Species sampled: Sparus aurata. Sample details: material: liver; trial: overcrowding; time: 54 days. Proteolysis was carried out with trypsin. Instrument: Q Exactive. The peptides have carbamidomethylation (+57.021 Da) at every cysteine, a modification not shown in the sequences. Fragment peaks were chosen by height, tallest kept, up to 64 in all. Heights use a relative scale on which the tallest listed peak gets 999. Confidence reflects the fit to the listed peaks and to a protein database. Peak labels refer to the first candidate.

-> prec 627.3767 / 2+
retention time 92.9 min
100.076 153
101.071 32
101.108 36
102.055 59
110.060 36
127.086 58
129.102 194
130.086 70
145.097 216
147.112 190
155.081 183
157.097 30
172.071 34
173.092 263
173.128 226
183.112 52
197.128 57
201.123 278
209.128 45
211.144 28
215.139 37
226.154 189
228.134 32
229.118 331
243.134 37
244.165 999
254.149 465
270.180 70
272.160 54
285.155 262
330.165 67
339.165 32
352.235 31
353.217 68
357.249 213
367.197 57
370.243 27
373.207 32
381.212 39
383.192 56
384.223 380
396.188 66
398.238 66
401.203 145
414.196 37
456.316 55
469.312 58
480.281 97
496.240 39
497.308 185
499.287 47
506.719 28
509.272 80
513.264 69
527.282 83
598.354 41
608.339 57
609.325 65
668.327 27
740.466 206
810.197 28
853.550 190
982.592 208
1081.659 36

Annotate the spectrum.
{"101.11": "imm(K)", "102.06": "imm(E)", "129.10": "y1-H2O", "130.09": "y1-NH3", "145.10": "a2", "147.11": "y1", "155.08": "b2-H2O", "172.07": "internal NG", "173.09": "b2", "173.13": "internal TV-CO", "183.11": "internal TV-H2O", "201.12": "internal TV", "211.14": "internal IP", "215.14": "internal EI-CO", "226.15": "y2-H2O", "228.13": "internal IN", "229.12": "internal VE", "243.13": "internal EI", "244.17": "y2", "254.15": "b3-H2O", "270.18": "internal GLV", "272.16": "b3", "285.16": "internal ING", "330.17": "internal TVE", "357.25": "y3", "373.21": "a4", "383.19": "b4-H2O", "384.22": "internal NGLV", "398.24": "internal INGL", "401.20": "b4", "414.20": "internal EING", "456.32": "y4", "668.33": "b7-NH3", "740.47": "y7", "853.55": "y8", "982.59": "y9", "1081.66": "y10"}

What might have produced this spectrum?
1) ATVEINGLVIPK	0.99

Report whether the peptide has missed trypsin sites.
There are none.

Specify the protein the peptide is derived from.
Cytochrome P450 3A (LOC115579252, A0A671TVE8), residues 382 to 393.

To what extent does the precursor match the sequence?
Since the calculated m/z is 627.3768, the error works out to -0.2 ppm.

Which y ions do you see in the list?
y1, y2, y3, y4, y7, y8, y9 and y10.